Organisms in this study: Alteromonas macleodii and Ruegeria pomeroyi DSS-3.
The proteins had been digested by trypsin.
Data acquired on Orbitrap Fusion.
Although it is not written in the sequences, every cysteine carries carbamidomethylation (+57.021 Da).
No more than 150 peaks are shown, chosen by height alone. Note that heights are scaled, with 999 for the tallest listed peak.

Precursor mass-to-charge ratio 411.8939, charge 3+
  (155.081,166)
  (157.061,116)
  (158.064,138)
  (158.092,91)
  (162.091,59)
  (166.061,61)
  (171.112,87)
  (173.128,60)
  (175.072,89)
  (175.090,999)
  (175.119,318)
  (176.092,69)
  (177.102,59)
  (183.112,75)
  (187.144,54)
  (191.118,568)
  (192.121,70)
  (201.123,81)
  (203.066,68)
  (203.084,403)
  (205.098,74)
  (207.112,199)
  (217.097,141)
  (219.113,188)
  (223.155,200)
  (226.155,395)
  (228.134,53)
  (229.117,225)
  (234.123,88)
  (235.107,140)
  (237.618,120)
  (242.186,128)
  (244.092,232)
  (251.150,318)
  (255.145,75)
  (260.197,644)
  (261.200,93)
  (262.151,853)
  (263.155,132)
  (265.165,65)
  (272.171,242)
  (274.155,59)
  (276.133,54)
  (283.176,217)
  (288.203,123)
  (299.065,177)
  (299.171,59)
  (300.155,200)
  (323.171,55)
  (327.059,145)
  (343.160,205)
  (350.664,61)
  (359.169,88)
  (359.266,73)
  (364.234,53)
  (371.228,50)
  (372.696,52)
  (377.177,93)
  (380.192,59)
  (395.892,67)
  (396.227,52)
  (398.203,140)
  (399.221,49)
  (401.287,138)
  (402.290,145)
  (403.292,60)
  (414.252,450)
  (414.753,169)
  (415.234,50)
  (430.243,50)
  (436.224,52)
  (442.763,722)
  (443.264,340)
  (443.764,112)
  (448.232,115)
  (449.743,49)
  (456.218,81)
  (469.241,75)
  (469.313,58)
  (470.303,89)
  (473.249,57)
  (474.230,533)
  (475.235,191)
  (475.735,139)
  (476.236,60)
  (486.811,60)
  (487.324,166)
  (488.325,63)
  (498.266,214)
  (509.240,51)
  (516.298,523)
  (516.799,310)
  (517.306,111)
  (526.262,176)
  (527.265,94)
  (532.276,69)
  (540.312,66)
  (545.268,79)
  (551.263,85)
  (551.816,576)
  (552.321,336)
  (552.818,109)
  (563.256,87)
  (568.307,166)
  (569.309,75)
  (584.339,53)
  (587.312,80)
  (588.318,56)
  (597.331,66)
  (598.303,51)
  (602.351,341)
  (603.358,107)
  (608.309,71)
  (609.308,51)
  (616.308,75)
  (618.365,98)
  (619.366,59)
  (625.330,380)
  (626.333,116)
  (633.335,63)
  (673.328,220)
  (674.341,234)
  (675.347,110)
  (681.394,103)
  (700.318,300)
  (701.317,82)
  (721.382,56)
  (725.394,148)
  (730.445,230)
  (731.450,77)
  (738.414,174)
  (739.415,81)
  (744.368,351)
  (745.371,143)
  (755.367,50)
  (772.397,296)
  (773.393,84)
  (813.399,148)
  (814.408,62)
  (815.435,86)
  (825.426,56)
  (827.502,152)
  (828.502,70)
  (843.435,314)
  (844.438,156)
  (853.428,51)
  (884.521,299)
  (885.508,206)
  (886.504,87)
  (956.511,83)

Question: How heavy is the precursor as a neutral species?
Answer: Neutral mass: 1232.660 Da; formula: (m/z − 1.00728) × 3.

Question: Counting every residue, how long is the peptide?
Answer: 11 residues long.

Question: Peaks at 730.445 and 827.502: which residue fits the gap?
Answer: The gap is 97.057, which matches proline (P), residue mass 97.053.

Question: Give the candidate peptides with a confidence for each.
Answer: MAFGPKDQVLK
Conf.: 99%

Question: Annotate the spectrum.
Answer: {"175.090": "a2", "176.092": "a2 13C", "203.084": "b2", "242.186": "y2-H2O", "260.197": "y2", "261.200": "y2 13C", "276.133": "int. AFG", "283.176": "int. GPK", "343.160": "int. DQV", "359.266": "y3", "398.203": "int. GPKD", "414.252": "y7 2+", "414.753": "y7 2+ 13C", "430.243": "int. FGPK", "442.763": "y8 2+", "443.264": "y8 2+ 13C", "443.764": "y8 2+ 13C2", "469.241": "int. PKDQ", "469.313": "y4-H2O", "487.324": "y4", "488.325": "y4 13C", "516.298": "y9 2+", "516.799": "y9 2+ 13C", "551.816": "y10 2+", "552.321": "y10 2+ 13C", "552.818": "y10 2+ 13C2", "568.307": "int. PKDQV", "569.309": "int. PKDQV 13C", "584.339": "y5-H2O", "602.351": "y5", "603.358": "y5 13C", "681.394": "int. PKDQVL", "730.445": "y6", "731.450": "y6 13C", "827.502": "y7", "828.502": "y7 13C", "884.521": "y8"}